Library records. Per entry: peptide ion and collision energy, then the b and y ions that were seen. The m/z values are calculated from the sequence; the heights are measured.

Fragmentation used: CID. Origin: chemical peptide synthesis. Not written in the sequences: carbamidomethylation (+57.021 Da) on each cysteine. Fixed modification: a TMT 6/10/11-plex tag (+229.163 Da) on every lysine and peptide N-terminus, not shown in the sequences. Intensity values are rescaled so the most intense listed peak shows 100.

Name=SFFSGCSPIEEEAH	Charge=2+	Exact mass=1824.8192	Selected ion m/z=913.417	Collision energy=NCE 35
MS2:
317.2022[6] [b1],
356.1565[9] [y3],
456.2089[5] [y8 2+],
464.2707[16] [b2],
485.1991[13] [y4],
536.2242[10] [y9 2+],
608.2510[2] [y11 2+],
611.3391[31] [b3],
614.2416[34] [y5],
681.7852[11] [y12 2+],
698.3711[27] [b4],
727.3257[10] [y6],
755.3926[24] [b5],
824.3785[45] [y7],
911.4105[1] [y8],
915.4232[24] [b6],
1002.4553[100] [b7],
1071.4412[5] [y9],
1099.5081[4] [b8],
1128.4626[12] [y10],
1212.5920[58] [b9],
1215.4946[16] [y11],
1341.6346[43] [b10],
1362.5631[7] [y12],
1470.6772[28] [b11],
1509.6315[5] [y13],
1599.7198[45] [b12],
1670.7570[96] [b13]

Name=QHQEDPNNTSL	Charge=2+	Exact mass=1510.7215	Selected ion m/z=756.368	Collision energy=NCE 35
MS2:
358.2288[4] [b1],
434.2245[4] [y4],
482.7379[2] [b6 2+],
495.2877[10] [b2],
539.7594[12] [b7 2+],
596.7809[45] [b8 2+],
623.3463[13] [b3],
645.3203[41] [y6],
647.3047[45] [b9 2+],
690.8207[11] [b10 2+],
760.3472[2] [y7],
867.4158[100] [b5],
889.3898[2] [y8],
964.4686[2] [b6],
1017.4484[3] [y9],
1078.5115[7] [b7],
1154.5072[2] [y10],
1192.5544[2] [b8]

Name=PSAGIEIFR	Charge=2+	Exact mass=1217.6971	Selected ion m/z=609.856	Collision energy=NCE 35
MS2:
175.1190[7] [y1],
322.1874[4] [y2],
414.2550[12] [b2],
435.2714[55] [y3],
485.2921[10] [b3],
542.3136[16] [b4],
564.3140[6] [y4],
655.3976[24] [b5],
677.3981[3] [y5],
734.4196[18] [y6],
784.4402[100] [b6],
805.4567[13] [y7],
892.4887[12] [y8],
897.5243[48] [b7],
1044.5928[30] [b8]

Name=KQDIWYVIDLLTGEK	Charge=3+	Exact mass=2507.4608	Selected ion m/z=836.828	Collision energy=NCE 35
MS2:
376.2757[21] [y1],
415.7604[17] [b3 2+],
472.3025[4] [b4 2+],
505.3183[21] [y2],
559.3369[2] [y8 2+],
562.3398[77] [y3],
565.3422[9] [b5 2+],
587.4281[1] [b1],
608.8712[1] [y9 2+],
646.8738[21] [b6 2+],
663.3875[72] [y4],
690.4028[2] [y10 2+],
696.4080[53] [b7 2+],
715.4867[11] [b2],
752.9500[26] [b8 2+],
776.4716[35] [y5],
783.4424[2] [y11 2+],
810.4635[83] [b9 2+],
830.5136[2] [b3],
867.0056[65] [b10 2+],
889.5556[16] [y6],
923.5476[100] [b11 2+],
943.5977[3] [b4],
974.0714[49] [b12 2+],
1002.5822[14] [b13 2+],
1004.5825[18] [y7],
1067.1034[36] [b14 2+],
1117.6666[12] [y8],
1129.6770[2] [b5],
1216.7350[4] [y9],
1292.7404[2] [b6],
1379.7983[1] [y10],
1391.8087[2] [b7],
1678.9617[3] [y12]

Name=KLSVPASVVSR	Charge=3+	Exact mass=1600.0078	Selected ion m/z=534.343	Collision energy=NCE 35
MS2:
175.1190[4] [y1],
230.6475[5] [y4 2+],
294.2177[7] [b1 2+],
350.7597[9] [b2 2+],
358.2085[5] [y7 2+],
361.2194[2] [y3],
394.2757[100] [b3 2+],
407.7427[1] [y8 2+],
443.8099[58] [b4 2+],
460.2878[2] [y4],
492.3363[2] [b5 2+],
527.8549[4] [b6 2+],
547.3198[9] [y5],
571.3709[29] [b7 2+],
587.4281[2] [b1],
618.3569[7] [y6],
620.9051[30] [b8 2+],
670.4393[12] [b9 2+],
700.5121[2] [b2],
713.9553[13] [b10 2+],
715.4097[82] [y7],
787.5442[4] [b3],
814.4781[8] [y8],
886.6126[8] [b4],
901.5101[7] [y9],
1014.5942[5] [y10]

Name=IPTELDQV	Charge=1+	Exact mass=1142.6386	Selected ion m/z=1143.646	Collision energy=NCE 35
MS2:
343.2543[8] [b1],
474.2558[1] [y4],
541.3547[3] [b3],
603.2985[2] [y5],
670.3973[19] [b4],
704.3461[1] [y6],
783.4814[19] [b5],
801.3989[53] [y7],
898.5083[100] [b6],
1026.5669[33] [b7]

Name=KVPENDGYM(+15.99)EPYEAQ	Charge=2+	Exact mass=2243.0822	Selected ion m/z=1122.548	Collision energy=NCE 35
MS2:
587.4281[27] [b1],
607.2722[15] [y5],
681.3769[7] [b8 2+],
686.4965[39] [b2],
736.3148[2] [y6],
754.8946[5] [b9 2+],
783.5493[1] [b3],
819.4159[49] [b10 2+],
867.9423[11] [b11 2+],
883.3502[2] [y7],
912.5919[14] [b4],
949.4739[27] [b12 2+],
1013.9952[100] [b13 2+],
1026.6348[11] [b5],
1049.5138[53] [b14 2+],
1103.4351[12] [y9],
1141.6617[88] [b6],
1198.6832[5] [b7],
1332.5049[3] [y11],
1361.7466[15] [b8],
1508.7820[13] [b9],
1558.6002[14] [y13],
1637.8246[32] [b10],
1657.6687[4] [y14]

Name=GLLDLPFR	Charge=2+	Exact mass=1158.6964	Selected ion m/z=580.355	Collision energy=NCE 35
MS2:
175.1190[1] [y1],
400.2757[2] [b2],
419.2401[3] [y3],
513.3598[2] [b3],
532.3242[97] [y4],
628.3867[100] [b4],
647.3511[1] [y5],
741.4708[8] [b5],
760.4352[1] [y6],
985.5920[3] [b7]

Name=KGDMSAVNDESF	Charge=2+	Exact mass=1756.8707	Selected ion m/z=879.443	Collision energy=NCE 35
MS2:
497.1878[1] [y4],
524.7967[14] [b6 2+],
574.3309[15] [b7 2+],
587.4281[4] [b1],
611.2308[3] [y5],
631.3524[17] [b8 2+],
644.4496[2] [b2],
688.8658[100] [b9 2+],
710.2991[1] [y6],
753.3871[54] [b10 2+],
759.4765[25] [b3],
781.3363[3] [y7],
796.9031[32] [b11 2+],
868.3683[1] [y8],
890.5170[2] [b4],
977.5490[3] [b5],
999.4088[3] [y9],
1048.5862[7] [b6],
1147.6545[12] [b7],
1261.6975[2] [b8]

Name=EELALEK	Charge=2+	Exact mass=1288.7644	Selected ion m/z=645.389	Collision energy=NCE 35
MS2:
345.2234[13] [y4 2+],
359.2128[39] [b1],
376.2757[100] [y1],
401.7654[2] [y5 2+],
488.2554[89] [b2],
505.3183[80] [y2],
601.3395[72] [b3],
618.4024[64] [y3],
672.3766[70] [b4],
689.4395[79] [y4],
785.4606[52] [b5],
802.5236[87] [y5],
914.5032[55] [b6],
931.5662[43] [y6]

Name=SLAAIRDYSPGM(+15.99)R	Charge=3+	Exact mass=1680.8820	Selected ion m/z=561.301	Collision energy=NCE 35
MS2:
430.2863[100] [b2],
478.7899[100] [b7 2+],
603.8376[50] [b9 2+],
680.8748[50] [b11 2+],
754.3925[100] [b12 2+]

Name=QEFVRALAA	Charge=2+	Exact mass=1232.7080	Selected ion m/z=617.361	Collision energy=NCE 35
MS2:
345.2133[1] [y4],
358.2288[20] [b1],
445.2583[58] [b5 2+],
480.7769[25] [b6 2+],
487.2714[48] [b2],
501.3144[11] [y5],
537.3189[78] [b7 2+],
572.8375[100] [b8 2+],
600.3828[11] [y6],
634.3398[38] [b3],
733.4082[28] [b4],
747.4512[55] [y7],
876.4938[47] [y8],
889.5093[3] [b5],
960.5464[3] [b6],
1073.6305[5] [b7]

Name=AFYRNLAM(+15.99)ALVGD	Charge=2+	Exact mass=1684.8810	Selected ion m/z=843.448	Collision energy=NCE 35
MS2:
533.3058[3] [b7 2+],
606.8235[6] [b8 2+],
611.3391[3] [b3],
642.3420[36] [b9 2+],
698.8841[82] [b10 2+],
748.4183[100] [b11 2+],
776.9290[27] [b12 2+],
994.5671[3] [b6],
1065.6042[6] [b7]

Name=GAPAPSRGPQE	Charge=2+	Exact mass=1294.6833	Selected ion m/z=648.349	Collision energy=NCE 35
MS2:
287.1917[26] [b1],
293.6508[2] [y5 2+],
358.2288[39] [b2],
373.1718[5] [y3],
385.6932[1] [y7 2+],
421.2118[2] [y8 2+],
430.1932[6] [y4],
433.7559[18] [b7 2+],
455.2816[4] [b3],
462.2667[12] [b8 2+],
505.2567[7] [y10 2+],
510.7930[8] [b9 2+],
526.3187[43] [b4],
574.8223[51] [b10 2+],
586.2944[6] [y5],
623.3714[8] [b5],
673.3264[3] [y6],
710.4034[9] [b6],
770.3792[21] [y7],
841.4163[4] [y8],
866.5046[8] [b7],
923.5260[3] [b8],
938.4690[100] [y9],
1009.5061[11] [y10]